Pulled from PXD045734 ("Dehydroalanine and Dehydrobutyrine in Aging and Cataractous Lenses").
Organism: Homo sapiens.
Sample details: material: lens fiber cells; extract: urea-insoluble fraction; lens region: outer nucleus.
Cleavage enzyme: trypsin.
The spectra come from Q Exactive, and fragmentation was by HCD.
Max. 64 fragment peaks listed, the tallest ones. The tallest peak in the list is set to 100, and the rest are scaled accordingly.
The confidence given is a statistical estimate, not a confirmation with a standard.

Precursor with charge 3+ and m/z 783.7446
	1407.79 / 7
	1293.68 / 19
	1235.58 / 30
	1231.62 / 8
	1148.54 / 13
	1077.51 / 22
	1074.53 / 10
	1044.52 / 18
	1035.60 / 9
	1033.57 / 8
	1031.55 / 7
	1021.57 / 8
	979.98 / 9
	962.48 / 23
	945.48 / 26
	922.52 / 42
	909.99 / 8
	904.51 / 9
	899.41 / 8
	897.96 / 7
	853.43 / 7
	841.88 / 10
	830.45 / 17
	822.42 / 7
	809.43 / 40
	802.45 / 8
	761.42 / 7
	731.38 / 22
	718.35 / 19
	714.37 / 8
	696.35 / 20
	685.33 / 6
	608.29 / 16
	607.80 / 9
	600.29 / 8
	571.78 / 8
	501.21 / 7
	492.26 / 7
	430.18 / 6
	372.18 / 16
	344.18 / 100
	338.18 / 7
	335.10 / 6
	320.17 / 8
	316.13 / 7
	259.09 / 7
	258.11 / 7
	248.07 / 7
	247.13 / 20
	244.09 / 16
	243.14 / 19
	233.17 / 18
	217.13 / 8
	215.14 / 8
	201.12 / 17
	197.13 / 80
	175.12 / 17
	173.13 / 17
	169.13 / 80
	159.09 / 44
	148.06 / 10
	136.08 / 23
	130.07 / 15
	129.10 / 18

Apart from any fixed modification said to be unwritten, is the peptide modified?
No, none.

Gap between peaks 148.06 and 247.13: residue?
Between the peaks lies a gap of 99.07, matching valine (V), for which the residue mass is 99.07.

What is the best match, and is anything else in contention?
SIHTAWLILEELGQEWVPVE - very high

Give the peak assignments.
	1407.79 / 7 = unassigned
	1293.68 / 19 = b(11)
	1235.58 / 30 = unassigned
	1231.62 / 8 = unassigned
	1148.54 / 13 = unassigned
	1077.51 / 22 = unassigned
	1074.53 / 10 = unassigned
	1044.52 / 18 = unassigned
	1035.60 / 9 = b(9)
	1033.57 / 8 = unassigned
	1031.55 / 7 = unassigned
	1021.57 / 8 = unassigned
	979.98 / 9 = unassigned
	962.48 / 23 = unassigned
	945.48 / 26 = b(16)-17(2+)
	922.52 / 42 = b(8)
	909.99 / 8 = unassigned
	904.51 / 9 = b(8)-18
	899.41 / 8 = unassigned
	897.96 / 7 = unassigned
	853.43 / 7 = unassigned
	841.88 / 10 = unassigned
	830.45 / 17 = unassigned
	822.42 / 7 = unassigned
	809.43 / 40 = b(7)
	802.45 / 8 = unassigned
	761.42 / 7 = unassigned
	731.38 / 22 = unassigned
	718.35 / 19 = unassigned
	714.37 / 8 = unassigned
	696.35 / 20 = b(6)
	685.33 / 6 = unassigned
	608.29 / 16 = unassigned
	607.80 / 9 = unassigned
	600.29 / 8 = unassigned
	571.78 / 8 = unassigned
	501.21 / 7 = int. GQEW
	492.26 / 7 = b(5)-18
	430.18 / 6 = unassigned
	372.18 / 16 = int. LEE
	344.18 / 100 = y(3)
	338.18 / 7 = b(3)
	335.10 / 6 = unassigned
	320.17 / 8 = b(3)-18
	316.13 / 7 = unassigned
	259.09 / 7 = unassigned
	258.11 / 7 = unassigned
	248.07 / 7 = unassigned
	247.13 / 20 = y(2)
	244.09 / 16 = unassigned
	243.14 / 19 = unassigned
	233.17 / 18 = unassigned
	217.13 / 8 = unassigned
	215.14 / 8 = unassigned
	201.12 / 17 = b(2)
	197.13 / 80 = unassigned
	175.12 / 17 = unassigned
	173.13 / 17 = a(2)
	169.13 / 80 = unassigned
	159.09 / 44 = W immonium
	148.06 / 10 = y(1)
	136.08 / 23 = unassigned
	130.07 / 15 = unassigned
	129.10 / 18 = unassigned

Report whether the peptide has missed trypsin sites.
No.

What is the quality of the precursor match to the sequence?
A theoretical m/z of 783.7424 puts the error at +2.9 ppm.

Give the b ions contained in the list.
b2, b3, b6, b7, b8, b9 and b11.